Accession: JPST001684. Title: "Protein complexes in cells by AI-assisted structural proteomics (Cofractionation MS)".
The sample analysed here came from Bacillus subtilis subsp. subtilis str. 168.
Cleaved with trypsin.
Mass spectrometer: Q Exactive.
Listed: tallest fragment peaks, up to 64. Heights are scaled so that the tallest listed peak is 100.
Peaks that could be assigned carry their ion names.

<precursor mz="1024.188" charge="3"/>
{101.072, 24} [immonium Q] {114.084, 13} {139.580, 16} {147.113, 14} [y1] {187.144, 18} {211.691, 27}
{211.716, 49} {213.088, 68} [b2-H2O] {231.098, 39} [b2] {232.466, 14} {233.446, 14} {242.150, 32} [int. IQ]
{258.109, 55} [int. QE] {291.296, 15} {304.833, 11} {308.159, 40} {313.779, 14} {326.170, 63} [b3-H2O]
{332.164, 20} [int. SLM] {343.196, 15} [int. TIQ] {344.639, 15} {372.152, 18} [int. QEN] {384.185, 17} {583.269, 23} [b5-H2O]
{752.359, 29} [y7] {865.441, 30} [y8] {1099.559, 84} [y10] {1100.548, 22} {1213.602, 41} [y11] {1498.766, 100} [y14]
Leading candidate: ETIQENLSNSLMLVTALNPHIGYENAAK
Reliability: highly likely, 90%
Mods: none | Molecular formula: C133H216N36O45S | Intensity explained: 70% | Cleavages seen: 7 of 27 | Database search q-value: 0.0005 | Protein: Fumarate hydratase class II (fumC, P07343) | Measured neutral mass: 3069.542 Da